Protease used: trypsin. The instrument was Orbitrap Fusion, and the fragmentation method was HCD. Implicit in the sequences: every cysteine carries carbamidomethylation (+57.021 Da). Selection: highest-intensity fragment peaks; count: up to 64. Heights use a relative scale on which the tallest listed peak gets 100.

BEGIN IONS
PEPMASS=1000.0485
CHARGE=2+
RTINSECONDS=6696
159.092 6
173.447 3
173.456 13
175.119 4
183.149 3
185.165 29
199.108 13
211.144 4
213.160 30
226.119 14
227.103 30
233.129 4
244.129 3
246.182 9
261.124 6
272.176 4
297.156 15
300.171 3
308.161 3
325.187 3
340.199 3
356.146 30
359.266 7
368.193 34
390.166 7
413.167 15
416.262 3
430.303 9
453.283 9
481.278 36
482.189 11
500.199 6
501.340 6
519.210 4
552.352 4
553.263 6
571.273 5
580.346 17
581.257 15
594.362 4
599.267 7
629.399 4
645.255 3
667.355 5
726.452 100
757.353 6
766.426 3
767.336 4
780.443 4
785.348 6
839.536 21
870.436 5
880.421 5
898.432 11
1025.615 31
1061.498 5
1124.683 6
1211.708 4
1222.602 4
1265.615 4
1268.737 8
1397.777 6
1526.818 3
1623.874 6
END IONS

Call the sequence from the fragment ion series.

Given a precursor m/z of 1000.0485 and a charge of 2+, the neutral mass equals 1998.082 Da.

y ladder, read from the C-terminal end, beginning with water plus a proton (19.018):
y2 246.182: +227.164 = perhaps K + V (order unknown)
y3 359.266: +113.084 = L/I
y4 430.303: +71.037 = A
y5 501.340: +71.037 = A
y 629.399: +128.059 = perhaps Q, or A + G (order unknown)
y 726.452: +97.053 = P
y 839.536: +113.084 = L/I
y 1025.615: +186.079 = W
y 1124.683: +99.068 = V
y 1211.708: +87.025 = S
y 1268.737: +57.029 = G
y 1397.777: +129.040 = E
y 1526.818: +129.041 = E
y 1623.874: +97.056 = P
The gap from the last y ion to the whole peptide (MH+) is 375.22, which corresponds to an open gap

What the steps support is [375.22]PEEGSVWLP[128.059]AAL[227.164]; they leave the rest open. L = Leu or Ile.

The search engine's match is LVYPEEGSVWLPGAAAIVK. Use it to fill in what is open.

375.22 = LVY (calculated 375.216)
128.059 = GA (calculated 128.059)
227.164 = VK (calculated 227.163)
The peptide's calculated mass is 1998.083 Da.

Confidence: 99%
Peak identities: 726.452 y8+, 481.278 int(PGAAAI), 368.193 int(PGAAA), 1025.615 y10+, 213.160 b2+, 227.103 int(PE), 356.146 int(PEE), 185.165 a2+, 839.536 y9+, 297.156 int(PGAA), 413.167 int(PEEG), 226.119 int(PGA), 199.108 int(PE-CO), 246.182 y2+, 430.303 y4+, 1268.737 y13+, 390.166 int(YPE), 359.266 y3+, 599.267 int(PEEGSV), 1124.683 y11+, 500.199 int(PEEGS), 159.092 W immonium, 1397.777 y14+, 501.340 y5+, 261.124 int(YP), 1623.874 y16+, 519.210 int(YPEE), 233.129 int(YP-CO), 211.144 int(LP), 272.176 int(WL-CO), 1211.708 y12+, 629.399 y7+, 244.129 int(GSV), 1526.818 y15+, 300.171 int(WL), 183.149 int(LP-CO)